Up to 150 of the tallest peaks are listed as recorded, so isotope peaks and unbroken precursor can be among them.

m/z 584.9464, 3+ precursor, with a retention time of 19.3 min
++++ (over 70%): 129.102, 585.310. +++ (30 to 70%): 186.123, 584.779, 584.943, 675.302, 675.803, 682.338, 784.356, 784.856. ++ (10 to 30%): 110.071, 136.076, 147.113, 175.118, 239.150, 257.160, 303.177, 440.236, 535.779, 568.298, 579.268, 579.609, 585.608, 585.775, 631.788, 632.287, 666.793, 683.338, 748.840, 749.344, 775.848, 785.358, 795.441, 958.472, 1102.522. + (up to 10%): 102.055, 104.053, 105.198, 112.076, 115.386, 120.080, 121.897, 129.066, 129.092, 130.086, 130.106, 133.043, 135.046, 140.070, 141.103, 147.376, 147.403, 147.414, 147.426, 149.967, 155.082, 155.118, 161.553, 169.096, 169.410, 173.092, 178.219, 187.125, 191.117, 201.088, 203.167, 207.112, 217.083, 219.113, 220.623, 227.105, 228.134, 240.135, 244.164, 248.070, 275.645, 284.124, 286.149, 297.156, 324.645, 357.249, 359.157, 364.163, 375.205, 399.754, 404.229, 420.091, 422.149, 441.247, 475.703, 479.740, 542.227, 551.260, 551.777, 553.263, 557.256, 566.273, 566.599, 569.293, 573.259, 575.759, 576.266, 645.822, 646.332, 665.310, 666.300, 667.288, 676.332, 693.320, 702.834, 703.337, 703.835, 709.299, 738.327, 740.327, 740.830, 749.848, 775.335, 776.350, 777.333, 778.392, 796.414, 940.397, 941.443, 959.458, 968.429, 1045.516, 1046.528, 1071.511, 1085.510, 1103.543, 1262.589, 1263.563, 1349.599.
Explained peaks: Imm-H (110.07); b3-H2O^2 (120.08); Imm-C(cam) (133.04); Imm-Y (136.08); b2-NH3 (169.10); y1 (175.12); b2 (186.12); b2 iso1 (187.13); int AF-CO (191.12); int AF (219.11); y3^2 (220.62); int LN (228.13); b3-H2O (239.15); b3-NH3 (240.14); int SC[Carbamidomethyl] (248.07); b3 (257.16); y2-NH3 (286.15); y2 (303.18); b4 (404.23); y3 (440.24); y3 iso1 (441.25); y7^2 (479.74); y4-NH3 (551.26); y9^2 (551.78); y4 (568.30); y4 iso1 (569.29); parent-NH3^3 (579.27); parent-NH3^3 iso1 (579.61); parent^3 (584.94); y10^2 (631.79); y10^2 iso1 (632.29); y5-NH3 (665.31); y11-H2O^2 (666.30); y11-NH3^2 (666.79); y11-NH3^2 iso1 (667.29); y11^2 (675.30); y11^2 iso1 (675.80); y5 (682.34); y5 iso1 (683.34); y12-NH3^2 (740.33); y12^2 (748.84); y12^2 iso1 (749.34); y12^2 iso2 (749.85); y13-NH3^2 (775.85); y13-NH3^2 iso1 (776.35); b8-H2O (777.33); y6-NH3 (778.39); y13^2 (784.36); y13^2 iso1 (784.86); y13^2 iso2 (785.36); b9-H2O (940.40); y7 (958.47); y8 (1045.52); y8 iso1 (1046.53); y9-NH3 (1085.51); y11 (1349.60)
Peptide call: GKAFSC[Carbamidomethyl]GSYLNQHQR 99%
Modified residues: carbamidomethylation on C6; Precursor mass error: +0.7 ppm; Intensity explained: 60%; Bonds covered: 12 of 14; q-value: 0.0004; Precursor neutral mass: 1751.817 Da; Peptide ends: one end was not made by the enzyme; Residues whose order the peaks leave open: G1-K2, Y9-L10

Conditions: Experimental condition: run type: standard; material: synthetic tryptic peptide pool. Tandem mass spectra were obtained on Orbitrap Fusion ETD by means of HCD fragmentation. The peptides are synthetic standards.